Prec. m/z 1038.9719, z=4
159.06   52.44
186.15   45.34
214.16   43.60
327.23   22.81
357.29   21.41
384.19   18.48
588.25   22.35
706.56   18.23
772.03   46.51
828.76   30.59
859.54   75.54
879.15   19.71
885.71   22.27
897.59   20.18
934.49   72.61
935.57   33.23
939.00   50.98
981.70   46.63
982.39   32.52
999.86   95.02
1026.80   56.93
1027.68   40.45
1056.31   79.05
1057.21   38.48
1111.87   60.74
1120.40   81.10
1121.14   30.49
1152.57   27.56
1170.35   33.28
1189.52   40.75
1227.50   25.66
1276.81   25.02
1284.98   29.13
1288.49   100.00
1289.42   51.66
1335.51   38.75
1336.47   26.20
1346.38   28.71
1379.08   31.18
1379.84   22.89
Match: NVLGWQDANSTEFDPTTSHPVVVDMPEHN[Deamidated]PGQMGGTMR
Certainty: very low
Next best: NVLGWQDANSTEFDPTTSHPVVVDMPEHNPGQMGGTMR selected as M+1, very low; NVLGWQDANSTEFDPTTSHPVVVDMPEHNPGQ[Deamidated]MGGTMR, very low
Measured neutral mass: 4151.858 Da
Marked peaks for the leading candidate: [(1288.49, "y24++"), (859.54, "y24+++"), (934.49, "y9"), (1026.80, "y19++"), (159.06, "imm W"), (186.15, "a2"), (214.16, "b2"), (1189.52, "y22++"), (935.57, "y9 M+1"), (1346.38, "y25++"), (1152.57, "y32+++"), (327.23, "b3"), (384.19, "b4")]

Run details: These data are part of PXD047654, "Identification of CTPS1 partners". The sample material stems from Homo sapiens. Recorded for this sample: strain: HEK293T; material: cells; extract: GFP-Trap immunoprecipitate, on-bead tryptic digest. Digestion of the proteins employed trypsin. Note that the data were acquired on Orbitrap Fusion with HCD fragmentation. Expect fragment mass errors of up to 0.5 m/z.